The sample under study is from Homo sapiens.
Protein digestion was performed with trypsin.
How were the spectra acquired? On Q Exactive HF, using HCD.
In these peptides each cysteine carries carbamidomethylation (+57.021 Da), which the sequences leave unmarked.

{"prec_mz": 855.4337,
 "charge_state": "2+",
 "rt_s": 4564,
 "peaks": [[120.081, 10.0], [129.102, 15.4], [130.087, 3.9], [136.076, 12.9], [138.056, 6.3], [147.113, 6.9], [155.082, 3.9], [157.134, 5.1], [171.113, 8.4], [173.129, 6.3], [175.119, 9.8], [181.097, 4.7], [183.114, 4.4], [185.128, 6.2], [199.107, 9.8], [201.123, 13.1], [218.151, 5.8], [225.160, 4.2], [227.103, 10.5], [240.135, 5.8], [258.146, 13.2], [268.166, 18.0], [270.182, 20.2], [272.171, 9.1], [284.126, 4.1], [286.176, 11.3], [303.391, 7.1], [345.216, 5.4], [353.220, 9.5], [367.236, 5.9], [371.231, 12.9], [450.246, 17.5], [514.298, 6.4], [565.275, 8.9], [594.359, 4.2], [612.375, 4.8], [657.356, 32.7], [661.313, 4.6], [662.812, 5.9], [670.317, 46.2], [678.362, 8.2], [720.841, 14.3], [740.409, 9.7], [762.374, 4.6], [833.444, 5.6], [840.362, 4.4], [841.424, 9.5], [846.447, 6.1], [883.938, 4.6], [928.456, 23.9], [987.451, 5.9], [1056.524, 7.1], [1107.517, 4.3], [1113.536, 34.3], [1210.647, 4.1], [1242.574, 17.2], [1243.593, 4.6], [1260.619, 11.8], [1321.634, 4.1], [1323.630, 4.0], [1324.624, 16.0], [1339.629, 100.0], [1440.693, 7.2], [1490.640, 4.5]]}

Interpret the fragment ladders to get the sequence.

Converting the precursor at m/z 855.4337 (2+) to neutral mass gives 1708.853 Da.

Reading the y ions from the C-terminus, with water plus a proton (19.018) as the start:
y1 175.119: +156.101 = R
y3 450.246: +275.127 = possibly F + Q, or K + M(+15.99)
y4 565.275: +115.029 = D
y5 678.362: +113.087 = L/I
y6 841.424: +163.062 = Y
y7 928.456: +87.032 = S
y8 1056.524: +128.068 = Q
y9 1113.536: +57.012 = G
y10 1242.574: +129.038 = E
y11 1339.629: +97.055 = P
y12 1440.693: +101.064 = T
From the final y ion to the whole peptide (MH+): 269.17 = possibly L/I + R

b ions read from the N-terminal end; the starting point is a proton (1.007):
b2 171.113: +170.106 = possibly A + V, or G + L/I
b3 270.182: +99.069 = V
b4 371.231: +101.049 = T
b? 1260.619: +889.388 = an unassigned stretch
From the last b ion to the whole peptide (MH+ - H2O): 431.23 = an unassigned stretch

Reading, N- to C-terminus: {170.106}VTPEGQSYLD{275.127}R (unresolved stretches are given as masses). L is written for L/I.

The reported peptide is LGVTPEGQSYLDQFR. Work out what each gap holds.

170.106: LG, 170.106 by calculation
275.127: QF, 275.127 by calculation
Its calculated mass is 1708.842 Da, and the precursor gives 1708.853.

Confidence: 0.99
Labelled peaks: {"immonium F": 120.081, "immonium Y": 136.076, "b2": 171.113, "internal VT-CO": 173.129, "y1": 175.119, "internal TP-H2O": 181.097, "internal VT-H2O": 183.114, "internal TP": 199.107, "internal VT": 201.123, "internal PE": 227.103, "internal GVT-H2O": 240.135, "internal GVT": 258.146, "b3": 270.182, "internal PEG": 284.126, "b4-H2O": 353.220, "b4": 371.231, "y3": 450.246, "y4": 565.275, "y11-H2O++": 661.313, "y11++": 670.317, "y5": 678.362, "y12++": 720.841, "y6": 841.424, "y7": 928.456, "y8": 1056.524, "y9": 1113.536, "y10": 1242.574, "b12-NH3": 1243.593, "b12": 1260.619, "y11-H2O": 1321.634, "y11": 1339.629, "y12": 1440.693}